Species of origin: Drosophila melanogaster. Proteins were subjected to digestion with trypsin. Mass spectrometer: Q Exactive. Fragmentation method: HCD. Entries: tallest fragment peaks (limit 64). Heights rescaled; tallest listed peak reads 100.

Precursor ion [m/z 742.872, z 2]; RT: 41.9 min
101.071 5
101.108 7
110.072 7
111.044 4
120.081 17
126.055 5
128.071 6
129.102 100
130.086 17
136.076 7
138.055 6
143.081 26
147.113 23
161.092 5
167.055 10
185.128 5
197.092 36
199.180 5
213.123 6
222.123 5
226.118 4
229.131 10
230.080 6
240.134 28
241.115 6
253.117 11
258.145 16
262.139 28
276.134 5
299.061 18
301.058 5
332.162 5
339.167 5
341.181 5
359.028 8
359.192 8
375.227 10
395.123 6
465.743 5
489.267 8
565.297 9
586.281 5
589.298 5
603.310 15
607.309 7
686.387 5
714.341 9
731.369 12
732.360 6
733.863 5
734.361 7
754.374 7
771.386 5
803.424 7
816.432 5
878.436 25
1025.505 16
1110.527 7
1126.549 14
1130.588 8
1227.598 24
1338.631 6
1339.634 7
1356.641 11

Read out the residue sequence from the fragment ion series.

The precursor appears at m/z 742.872 with charge 2+; its neutral mass is 1483.729 Da.

Here is the y series, read from the C-terminus and starting from water plus a proton (19.018):
y1 147.113: +128.095 = K
y2 262.139: +115.026 = D
y3 375.227: +113.088 = L/I
y4 489.267: +114.040 = N
y5 603.310: +114.043 = N
y6 731.369: +128.059 = Q
y7 878.436: +147.067 = F
y8 1025.505: +147.069 = F
y9 1126.549: +101.044 = T
y10 1227.598: +101.049 = T
y11 1356.641: +129.043 = E
Final y -> MH+: 128.10 = K

b ions: N-terminus first, starting mass one proton (1.007):
b2 258.145: +257.138 = a gap consistent with E + K, or R + T
b3 359.192: +101.047 = T
b5 607.309: +248.117 = a gap consistent with F + T
b6 754.374: +147.065 = F
b ion 1110.527: +356.153 = an open gap
b ion 1338.631: +228.104 = a gap consistent with D + L/I, or E + V, or M + P, or N + N
Last b ion to whole peptide (MH+, less water): 128.10 = K

The peptide comes out as KETTFFQNNLDK, calculated mass 1483.731 Da. Telling L from I takes more than these masses.

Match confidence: 0.99
Identified fragments:
immonium Q 101.071
a1 101.108
immonium F 120.081
y1-H2O 129.102
y1-NH3 130.086
y1 147.113
b2-H2O 240.134
b2-NH3 241.115
b2 258.145
y2 262.139
FQ internal 276.134
b3-H2O 341.181
b3 359.192
y3 375.227
y4 489.267
y5-NH3 586.281
b5-H2O 589.298
y5 603.310
b5 607.309
y6-NH3 714.341
y6 731.369
precursor-H2O^2 733.863
precursor-NH3^2 734.361
b6 754.374
y7 878.436
y8 1025.505
b9 1110.527
y9 1126.549
y10 1227.598
b11 1338.631
b11 isotope 1339.634
y11 1356.641